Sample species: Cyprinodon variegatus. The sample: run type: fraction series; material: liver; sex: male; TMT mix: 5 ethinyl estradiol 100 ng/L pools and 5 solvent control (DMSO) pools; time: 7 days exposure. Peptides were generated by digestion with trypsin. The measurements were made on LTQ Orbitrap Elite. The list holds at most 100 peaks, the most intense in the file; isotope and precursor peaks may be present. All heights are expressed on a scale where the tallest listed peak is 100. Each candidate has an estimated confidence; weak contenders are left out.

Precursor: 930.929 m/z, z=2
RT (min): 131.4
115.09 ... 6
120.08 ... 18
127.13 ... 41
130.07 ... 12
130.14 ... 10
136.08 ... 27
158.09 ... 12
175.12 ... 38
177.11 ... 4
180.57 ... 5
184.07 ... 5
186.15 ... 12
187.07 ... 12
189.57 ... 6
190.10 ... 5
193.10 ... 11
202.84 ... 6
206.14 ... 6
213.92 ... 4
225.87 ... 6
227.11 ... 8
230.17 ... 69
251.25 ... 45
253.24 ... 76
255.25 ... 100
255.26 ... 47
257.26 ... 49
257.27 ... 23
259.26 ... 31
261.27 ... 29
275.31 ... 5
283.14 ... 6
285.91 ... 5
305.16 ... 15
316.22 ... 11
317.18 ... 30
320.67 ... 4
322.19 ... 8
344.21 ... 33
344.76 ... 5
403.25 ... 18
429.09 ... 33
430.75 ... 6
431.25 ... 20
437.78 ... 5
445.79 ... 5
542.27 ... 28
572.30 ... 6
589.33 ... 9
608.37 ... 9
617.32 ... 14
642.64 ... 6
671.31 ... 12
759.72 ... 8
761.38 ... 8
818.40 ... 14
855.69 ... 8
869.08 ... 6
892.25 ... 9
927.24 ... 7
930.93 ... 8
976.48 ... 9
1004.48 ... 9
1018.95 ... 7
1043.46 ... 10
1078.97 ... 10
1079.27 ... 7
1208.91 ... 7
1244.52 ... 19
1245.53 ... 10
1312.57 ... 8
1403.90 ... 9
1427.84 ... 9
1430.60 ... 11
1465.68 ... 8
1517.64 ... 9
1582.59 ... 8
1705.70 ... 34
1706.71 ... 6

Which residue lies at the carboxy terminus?
That is arginine (R).

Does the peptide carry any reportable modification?
Affirmative: a TMT 6/10/11-plex tag on the N-terminus.

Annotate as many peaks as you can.
175.12 -> y1 +R, 322.19 -> y2 +F, 542.27 -> y4 +GY, 671.31 -> y5 +E, 1043.46 -> y8 +WGE, 1244.52 -> y11 +GSG, 1430.60 -> y12 +W, 1517.64 -> y13 +S, 344.21 -> b1 +(+229.16)-N, 431.25 -> b2 +S, 617.32 -> b3 +W, 761.38 -> b5 +GS, 818.40 -> b6 +G, 1004.48 -> b7 +W, 158.09 -> y1-NH3, 305.16 -> y2-NH3, 316.22 -> a1, 403.25 -> a2, 589.33 -> a3, 976.48 -> a7, 930.93 -> precursor(2+), 120.08 -> immonium F, 136.08 -> immonium Y, 230.17 -> cleaved tag, 127.13 -> reporter, 130.14 -> reporter, 1245.53 -> y11 isotope

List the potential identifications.
(+229.16)-NSWGSGWGEEGYFR
Reliability: 99%
Next best: none

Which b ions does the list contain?
b1, b2, b3, b5, b6 and b7.

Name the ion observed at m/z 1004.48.
The ion at m/z 1004.48 is b7, corresponding to the first 7 residues (NSWGSGW), charge 1+.

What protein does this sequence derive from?
Dipeptidyl peptidase 1 (A0A3Q2G0X3), residues 419 to 432.